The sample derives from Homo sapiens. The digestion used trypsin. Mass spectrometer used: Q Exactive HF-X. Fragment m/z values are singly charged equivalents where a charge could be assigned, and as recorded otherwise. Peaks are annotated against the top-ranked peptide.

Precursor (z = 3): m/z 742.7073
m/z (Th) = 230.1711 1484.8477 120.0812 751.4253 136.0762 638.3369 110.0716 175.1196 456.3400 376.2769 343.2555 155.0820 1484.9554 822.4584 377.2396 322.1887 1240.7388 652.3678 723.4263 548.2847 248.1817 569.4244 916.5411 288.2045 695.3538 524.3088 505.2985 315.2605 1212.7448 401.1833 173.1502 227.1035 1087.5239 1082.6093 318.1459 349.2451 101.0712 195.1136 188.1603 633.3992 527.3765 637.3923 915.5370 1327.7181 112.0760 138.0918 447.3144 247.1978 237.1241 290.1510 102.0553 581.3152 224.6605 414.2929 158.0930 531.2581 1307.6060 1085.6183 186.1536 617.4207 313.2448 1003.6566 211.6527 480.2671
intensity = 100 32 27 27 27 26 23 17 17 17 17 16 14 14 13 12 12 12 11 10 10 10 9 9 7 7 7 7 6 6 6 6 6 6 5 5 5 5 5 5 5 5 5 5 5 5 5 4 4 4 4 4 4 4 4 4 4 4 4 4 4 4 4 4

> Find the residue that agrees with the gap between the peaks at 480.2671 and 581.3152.
The peaks are 101.0481 apart, matching threonine (T) with residue mass 101.0477.

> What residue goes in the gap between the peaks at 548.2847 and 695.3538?
The difference is 147.0691, which corresponds to phenylalanine (F), residue mass 147.0684.

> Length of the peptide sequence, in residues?
17 residues in total.

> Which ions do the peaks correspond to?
{"cleaved tag": 230.1711, "immonium F": 120.0812, "b5": 751.4253, "immonium Y": 136.0762, "b4": 638.3369, "y1": 175.1196, "b6": 822.4584, "y2": 322.1887, "a5": 723.4263, "y4": 548.2847, "y5": 695.3538, "y8": 1087.5239, "int. PGY": 318.1459, "immonium Q": 101.0712, "immonium E": 102.0553, "b3": 581.3152, "y1-NH3": 158.0930, "y4-NH3": 531.2581, "y10": 1307.6060, "b2": 480.2671}

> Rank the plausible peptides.
  (tmt)-SYTGLAPGYTYQFPEFR [very high]

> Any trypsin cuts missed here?
None were missed.